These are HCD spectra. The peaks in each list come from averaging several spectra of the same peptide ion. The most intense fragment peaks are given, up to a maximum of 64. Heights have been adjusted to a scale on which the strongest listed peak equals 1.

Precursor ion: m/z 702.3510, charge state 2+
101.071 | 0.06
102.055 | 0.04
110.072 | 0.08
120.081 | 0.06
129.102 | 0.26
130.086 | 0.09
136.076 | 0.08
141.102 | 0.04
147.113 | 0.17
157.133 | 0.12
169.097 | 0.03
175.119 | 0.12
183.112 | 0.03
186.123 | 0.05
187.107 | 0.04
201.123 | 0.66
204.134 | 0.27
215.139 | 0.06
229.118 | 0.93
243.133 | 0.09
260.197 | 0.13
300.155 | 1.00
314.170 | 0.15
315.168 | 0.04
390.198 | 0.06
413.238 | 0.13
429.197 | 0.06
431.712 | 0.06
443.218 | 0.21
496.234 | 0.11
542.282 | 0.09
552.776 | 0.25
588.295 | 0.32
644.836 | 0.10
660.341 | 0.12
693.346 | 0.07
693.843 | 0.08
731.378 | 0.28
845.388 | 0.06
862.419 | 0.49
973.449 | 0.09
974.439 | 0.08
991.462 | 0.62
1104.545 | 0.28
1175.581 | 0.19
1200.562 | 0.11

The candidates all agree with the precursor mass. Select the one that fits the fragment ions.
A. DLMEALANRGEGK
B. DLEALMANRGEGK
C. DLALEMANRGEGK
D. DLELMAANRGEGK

The answer is C.

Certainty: almost certain, 99%
Explained peaks: 102.06 -> immonium E, 129.10 -> y1-H2O, 130.09 -> y1-NH3, 147.11 -> y1, 186.12 -> y2-H2O, 187.11 -> y2-NH3, 201.12 -> a2, 204.13 -> y2, 215.14 -> int. LE-CO, 229.12 -> b2, 243.13 -> int. LE, 300.16 -> b3, 314.17 -> int. ALE, 315.17 -> y3-H2O, 390.20 -> y4, 413.24 -> b4, 431.71 -> y8++, 496.23 -> y9++, 542.28 -> b5, 552.78 -> y10++, 588.30 -> y11++, 644.84 -> y12++, 660.34 -> y6, 693.35 -> precursor-H2O++, 693.84 -> precursor-NH3++, 731.38 -> y7, 845.39 -> y8-NH3, 862.42 -> y8, 973.45 -> y9-H2O, 974.44 -> y9-NH3, 991.46 -> y9, 1104.55 -> y10, 1175.58 -> y11, 1200.56 -> b11